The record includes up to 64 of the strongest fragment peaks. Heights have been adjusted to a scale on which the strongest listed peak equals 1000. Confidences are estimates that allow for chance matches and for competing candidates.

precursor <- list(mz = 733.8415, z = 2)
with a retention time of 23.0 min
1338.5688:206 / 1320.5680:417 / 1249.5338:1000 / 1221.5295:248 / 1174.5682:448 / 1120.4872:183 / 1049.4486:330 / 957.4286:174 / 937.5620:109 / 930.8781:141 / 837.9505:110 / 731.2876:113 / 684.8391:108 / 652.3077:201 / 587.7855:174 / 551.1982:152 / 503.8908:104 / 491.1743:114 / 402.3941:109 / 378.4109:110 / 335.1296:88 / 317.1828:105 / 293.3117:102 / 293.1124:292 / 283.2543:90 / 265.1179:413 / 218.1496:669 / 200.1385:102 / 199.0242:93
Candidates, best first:
#1 YEEEAARAEAEAK | 99%
Mods: none
Elemental formula: C61H95N17O25
Theoretical neutral mass: 1465.6685 Da
Precursor mass error: -0.0 ppm
Intensity explained: 71%
Species: Chaetomium thermophilum
Precursor neutral mass: 1465.668 Da
Explained peaks:
1338.5688:206 [n/a] / 1320.5680:417 [b12] / 1249.5338:1000 [b11] / 1221.5295:248 [a11] / 1174.5682:448 [y11] / 1120.4872:183 [b10] / 1049.4486:330 [b9] / 957.4286:174 [n/a] / 937.5620:109 [n/a] / 930.8781:141 [n/a] / 837.9505:110 [n/a] / 731.2876:113 [n/a] / 684.8391:108 [n/a] / 652.3077:201 [y12++] / 587.7855:174 [y11++] / 551.1982:152 [b4] / 503.8908:104 [n/a] / 491.1743:114 [n/a] / 402.3941:109 [n/a] / 378.4109:110 [n/a] / 335.1296:88 [n/a] / 317.1828:105 [n/a] / 293.3117:102 [n/a] / 293.1124:292 [b2] / 283.2543:90 [n/a] / 265.1179:413 [a2] / 218.1496:669 [y2] / 200.1385:102 [y2-H2O] / 199.0242:93 [n/a]

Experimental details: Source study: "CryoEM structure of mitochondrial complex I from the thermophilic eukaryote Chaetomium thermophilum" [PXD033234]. The material is from Thermochaetoides thermophila. Mitochondrial complex I was purified from the thermophilic fungus Chaetomium thermophilum for a cryo-EM structure study. A single proteomic run checks the protein composition of the purified complex. Experimental condition: material: purified mitochondrial complex I. Protease used: trypsin. Instrument: Orbitrap Fusion Lumos (fragmentation by HCD).